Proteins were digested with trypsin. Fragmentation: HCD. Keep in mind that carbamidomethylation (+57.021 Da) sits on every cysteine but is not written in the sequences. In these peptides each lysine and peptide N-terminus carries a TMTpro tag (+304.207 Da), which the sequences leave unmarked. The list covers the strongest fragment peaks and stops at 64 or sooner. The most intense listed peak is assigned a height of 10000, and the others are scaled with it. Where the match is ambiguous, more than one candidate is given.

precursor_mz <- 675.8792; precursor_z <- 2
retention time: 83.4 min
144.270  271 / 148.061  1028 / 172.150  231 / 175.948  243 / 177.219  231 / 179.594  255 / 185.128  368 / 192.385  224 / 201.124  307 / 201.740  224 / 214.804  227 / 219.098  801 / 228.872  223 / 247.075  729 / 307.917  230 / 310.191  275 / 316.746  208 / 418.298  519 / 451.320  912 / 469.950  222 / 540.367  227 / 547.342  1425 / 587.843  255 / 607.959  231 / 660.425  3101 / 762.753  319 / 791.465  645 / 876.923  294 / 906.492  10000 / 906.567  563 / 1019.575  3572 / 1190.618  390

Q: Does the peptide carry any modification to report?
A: None.

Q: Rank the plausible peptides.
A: LELMDIIAE [0.99]

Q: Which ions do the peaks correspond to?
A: 148.061 is y1, 185.128 is internal-IA, 219.098 is y2, 247.075 is internal-MD, 418.298 is b1, 547.342 is b2, 660.425 is b3, 791.465 is b4, 906.492 is b5, 1019.575 is b6

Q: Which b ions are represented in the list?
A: b1, b2, b3, b4, b5 and b6.